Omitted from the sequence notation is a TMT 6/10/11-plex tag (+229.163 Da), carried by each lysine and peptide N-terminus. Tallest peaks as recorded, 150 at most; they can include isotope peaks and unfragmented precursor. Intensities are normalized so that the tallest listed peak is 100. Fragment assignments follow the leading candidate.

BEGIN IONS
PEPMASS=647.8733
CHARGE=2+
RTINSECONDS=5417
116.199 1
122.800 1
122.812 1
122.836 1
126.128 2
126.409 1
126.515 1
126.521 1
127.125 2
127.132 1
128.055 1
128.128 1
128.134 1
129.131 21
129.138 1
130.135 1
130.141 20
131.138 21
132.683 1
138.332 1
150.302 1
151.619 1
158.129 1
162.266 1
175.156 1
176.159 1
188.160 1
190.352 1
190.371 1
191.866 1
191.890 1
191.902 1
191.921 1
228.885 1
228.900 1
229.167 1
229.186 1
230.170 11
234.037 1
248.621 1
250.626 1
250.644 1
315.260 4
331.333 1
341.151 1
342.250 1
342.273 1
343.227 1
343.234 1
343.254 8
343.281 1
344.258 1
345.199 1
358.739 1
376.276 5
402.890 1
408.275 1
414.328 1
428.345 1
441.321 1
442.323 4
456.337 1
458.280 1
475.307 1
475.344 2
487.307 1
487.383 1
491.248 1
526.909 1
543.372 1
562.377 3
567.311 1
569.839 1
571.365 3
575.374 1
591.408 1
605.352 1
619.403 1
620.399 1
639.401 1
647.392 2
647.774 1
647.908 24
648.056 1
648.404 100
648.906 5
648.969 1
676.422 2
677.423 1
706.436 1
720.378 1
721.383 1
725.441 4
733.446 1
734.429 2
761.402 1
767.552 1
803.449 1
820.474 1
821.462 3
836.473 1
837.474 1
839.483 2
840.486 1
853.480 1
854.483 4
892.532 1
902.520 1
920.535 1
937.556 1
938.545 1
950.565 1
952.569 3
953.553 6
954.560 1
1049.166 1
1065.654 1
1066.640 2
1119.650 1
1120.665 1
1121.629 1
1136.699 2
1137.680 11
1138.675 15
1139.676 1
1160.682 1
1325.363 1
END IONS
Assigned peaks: {"126.128": "reporter ion", "127.125": "reporter ion", "127.132": "reporter ion", "128.128": "reporter ion", "128.134": "reporter ion", "129.131": "reporter ion", "129.138": "reporter ion", "130.135": "reporter ion", "130.141": "reporter ion", "131.138": "reporter ion", "230.170": "tag ion", "345.199": "b1+", "376.276": "y1+", "458.280": "b2+", "575.374": "y3+", "605.352": "b3+", "720.378": "b4+", "721.383": "b4+ isotope", "950.565": "y6+"}
Top candidate: DLFDQAK [probable]
Modifications: only the fixed ones; Molecular formula: C53[13C]8H97N11[15N]2O17; Calculated mass: 1293.7334 Da; Precursor error: -1.1 ppm; Share of listed intensity explained: 26%; Cleavages seen: 5 of 6; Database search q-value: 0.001; Protein: ATP-dependent zinc metalloprotease FtsH (ftsH, A0A179XEP5); Location: 272-278; Measured neutral mass: 1293.732 Da
Looks chimeric with: LVEYSVK [z=2] - b2+ 442.323, y2+ 475.344, y3+ 562.377, b3+ 571.365, y4+ 725.441, b4+ 734.429, b5+ 821.462, y5+ 854.483, b6+ 920.535, y6+ 953.553

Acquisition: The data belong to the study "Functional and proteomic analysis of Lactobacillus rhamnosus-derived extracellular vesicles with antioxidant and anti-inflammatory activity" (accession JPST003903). Species: Lacticaseibacillus rhamnosus. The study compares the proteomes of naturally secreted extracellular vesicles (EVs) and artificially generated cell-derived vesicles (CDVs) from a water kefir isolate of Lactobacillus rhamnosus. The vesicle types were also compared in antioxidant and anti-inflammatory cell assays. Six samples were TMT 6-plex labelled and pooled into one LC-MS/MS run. Sample conditions: strain: BS-Pro-8 (KCTC 15876BP); material: bacterial vesicles (extracellular vesicles and cell-derived vesicles, pooled); method: TMT 6-plex, nano-LC C18, Orbitrap Exploris 480; tmt channels: extracellular vesicles and cell-derived vesicles. Digest: trypsin. Fragmentation type: HCD.